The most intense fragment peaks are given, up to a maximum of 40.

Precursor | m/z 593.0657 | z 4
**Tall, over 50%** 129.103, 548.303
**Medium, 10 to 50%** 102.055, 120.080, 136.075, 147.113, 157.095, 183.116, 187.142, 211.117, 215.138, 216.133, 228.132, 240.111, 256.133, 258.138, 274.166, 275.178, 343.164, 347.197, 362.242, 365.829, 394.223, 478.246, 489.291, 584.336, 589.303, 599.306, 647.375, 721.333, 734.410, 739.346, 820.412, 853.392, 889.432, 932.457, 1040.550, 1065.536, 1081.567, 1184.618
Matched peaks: y1 at 147.11 | y3 at 362.24 | y5 at 548.30 | y6 at 647.38 | y7 at 734.41 | b2 at 228.13 | b9 at 1065.54 | y1-H2O at 129.10 | y9-NH3 at 932.46 | ENV internal at 343.16 | immonium E at 102.06 | immonium F at 120.08 | immonium Y at 136.08
Assignment: LNGFYKENVLLEQSSVADSKK (fairly high, 90%)
Modified residues: none | Elemental formula: C105H169N27O35 | Calculated mass: 2368.2274 Da | Error: +2.6 ppm | Share of listed intensity explained: 42% | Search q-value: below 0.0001 | From protein: Elongation factor Ts (tsf, Q8NP02) | Location: 231-251 | Neutral mass: 2368.234 Da | Order not fixed by the main ion series: L1-N2, G3-V9, L10-S14, A17-D18, S19-K20

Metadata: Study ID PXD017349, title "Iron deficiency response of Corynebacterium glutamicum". The sample is from Corynebacterium glutamicum ATCC 13032. Experimental condition: strain: ATCC 13032; genotype: wild type; material: cells; medium: glucose minimal medium; time: late exponential phase; treatment: regular iron; dose: 36 µM iron. The proteins had been digested by trypsin. Note that the instrument was TripleTOF 6600.